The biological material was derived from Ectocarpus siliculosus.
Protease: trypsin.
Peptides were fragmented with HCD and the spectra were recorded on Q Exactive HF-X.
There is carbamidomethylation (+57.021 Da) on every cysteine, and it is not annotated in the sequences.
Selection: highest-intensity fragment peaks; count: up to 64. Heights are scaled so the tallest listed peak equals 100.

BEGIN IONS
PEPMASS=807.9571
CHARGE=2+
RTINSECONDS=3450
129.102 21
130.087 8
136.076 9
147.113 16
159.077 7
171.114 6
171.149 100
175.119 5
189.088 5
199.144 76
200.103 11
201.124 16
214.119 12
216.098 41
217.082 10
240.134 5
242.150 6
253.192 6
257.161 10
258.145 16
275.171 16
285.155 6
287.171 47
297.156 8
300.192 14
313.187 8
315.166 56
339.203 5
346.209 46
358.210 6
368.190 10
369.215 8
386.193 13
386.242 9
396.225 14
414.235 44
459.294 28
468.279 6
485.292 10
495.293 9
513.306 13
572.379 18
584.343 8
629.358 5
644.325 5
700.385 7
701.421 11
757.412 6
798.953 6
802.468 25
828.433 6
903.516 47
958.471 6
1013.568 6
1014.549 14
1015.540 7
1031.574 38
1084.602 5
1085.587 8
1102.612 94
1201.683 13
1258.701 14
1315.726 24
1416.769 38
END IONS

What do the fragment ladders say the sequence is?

Taking the precursor at m/z 807.9571 with its charge of 2+, we get a neutral mass of 1613.900 Da.

y fragments, read from the C-terminus, starting with one water and one proton (19.018):
y1 147.113: +128.095 = K
y2 275.171: +128.058 = Q
y3 346.209: +71.038 = A
y4 459.294: +113.085 = L/I
y5 572.379: +113.085 = L/I
y6 701.421: +129.042 = E
y7 802.468: +101.047 = T
y8 903.516: +101.048 = T
y9 1031.574: +128.058 = Q
y10 1102.612: +71.038 = A
y11 1201.683: +99.071 = V
y12 1258.701: +57.018 = G
y13 1315.726: +57.025 = G
y14 1416.769: +101.043 = T
Step from the last y ion to MH+: 198.14 = perhaps V + V

b ladder, read from the N-terminal end, beginning with a proton (1.007):
b2 199.144: +198.137 = perhaps V + V
b3 300.192: +101.048 = T
b(n) 414.235: +114.043 = perhaps N, or G + G
b(n) 513.306: +99.071 = V
b(n) 584.343: +71.037 = A

The steps fix [198.137 Da]TGGVAQTTELLAQK, where a mass stands for residues that they leave open. Read L as L or I.

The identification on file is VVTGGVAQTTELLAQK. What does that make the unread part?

VV accounts for the 198.137 gap (calc. 198.137).
Total: 1613.899 Da calculated, 1613.900 Da from the precursor.

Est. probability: 99%
Assignments:
* 147.113 = y1
* 275.171 = y2
* 346.209 = y3
* 459.294 = y4
* 572.379 = y5
* 701.421 = y6
* 802.468 = y7
* 903.516 = y8
* 1031.574 = y9
* 1102.612 = y10
* 1201.683 = y11
* 1258.701 = y12
* 1315.726 = y13
* 1416.769 = y14
* 199.144 = b2
* 300.192 = b3
* 414.235 = b5
* 513.306 = b6
* 584.343 = b7
* 129.102 = y1-H2O
* 130.087 = y1-NH3
* 257.161 = y2-H2O
* 258.145 = y2-NH3
* 1013.568 = y9-H2O
* 1014.549 = y9-NH3
* 1084.602 = y10-H2O
* 1085.587 = y10-NH3
* 339.203 = b4-H2O
* 396.225 = b5-H2O
* 495.293 = b6-H2O
* 171.149 = a2
* 386.242 = a5
* 798.953 = p-H2O++
* 159.077 = int. TG
* 171.114 = int. VA
* 200.103 = int. AQ
* 201.124 = int. VT
* 214.119 = int. GGV
* 216.098 = int. TGG
* 285.155 = int. GGVA
* 313.187 = int. LAQ
* 315.166 = int. VTGG